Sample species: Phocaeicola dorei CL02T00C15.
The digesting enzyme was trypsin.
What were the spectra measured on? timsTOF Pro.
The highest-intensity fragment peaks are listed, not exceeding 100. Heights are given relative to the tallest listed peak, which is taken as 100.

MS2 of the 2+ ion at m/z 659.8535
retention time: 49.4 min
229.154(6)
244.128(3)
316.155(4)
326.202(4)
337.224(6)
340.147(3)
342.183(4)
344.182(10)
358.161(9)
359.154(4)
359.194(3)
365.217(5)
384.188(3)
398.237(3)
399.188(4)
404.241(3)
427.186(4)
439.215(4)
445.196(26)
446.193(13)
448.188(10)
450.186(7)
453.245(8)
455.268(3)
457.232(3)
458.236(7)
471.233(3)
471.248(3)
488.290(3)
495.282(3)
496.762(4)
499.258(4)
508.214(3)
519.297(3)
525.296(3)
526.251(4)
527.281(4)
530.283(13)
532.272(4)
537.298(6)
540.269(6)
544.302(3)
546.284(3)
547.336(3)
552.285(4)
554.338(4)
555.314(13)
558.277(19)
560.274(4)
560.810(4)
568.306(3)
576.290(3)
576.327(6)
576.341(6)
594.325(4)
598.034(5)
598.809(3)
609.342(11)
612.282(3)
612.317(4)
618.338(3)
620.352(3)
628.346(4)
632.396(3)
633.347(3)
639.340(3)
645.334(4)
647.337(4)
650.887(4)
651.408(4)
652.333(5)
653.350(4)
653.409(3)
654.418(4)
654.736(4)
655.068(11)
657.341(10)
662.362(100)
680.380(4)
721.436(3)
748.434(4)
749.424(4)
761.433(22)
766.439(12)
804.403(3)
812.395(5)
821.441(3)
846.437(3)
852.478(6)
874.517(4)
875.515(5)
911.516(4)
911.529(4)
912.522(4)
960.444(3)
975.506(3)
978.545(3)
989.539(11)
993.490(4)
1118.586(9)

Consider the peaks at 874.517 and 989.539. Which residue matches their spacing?
A gap of 115.022 fits aspartate (D), residue mass 115.027.

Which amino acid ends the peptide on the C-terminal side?
Arginine, symbol R.

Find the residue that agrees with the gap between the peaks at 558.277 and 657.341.
The difference is 99.064, which corresponds to valine (V), residue mass 99.068.

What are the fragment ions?
662.362 = y5, 761.433 = y6, 874.517 = y7, 989.539 = y8, 495.282 = y8(2+), 1118.586 = y9, 445.196 = b4, 558.277 = b5, 657.341 = b6, 645.334 = y5-17, 427.186 = b4-18, 540.269 = b5-18, 639.340 = b6-18, 530.283 = a5, 358.161 = internal IED, 457.232 = internal EDLV, 471.248 = internal IEDL

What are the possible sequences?
SIEDLVPNYLR - 99%

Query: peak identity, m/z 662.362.
m/z 662.362: y5, the last 5 residues (PNYLR), charge 1+.

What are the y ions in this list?
y5, y6, y7, y8 and y9.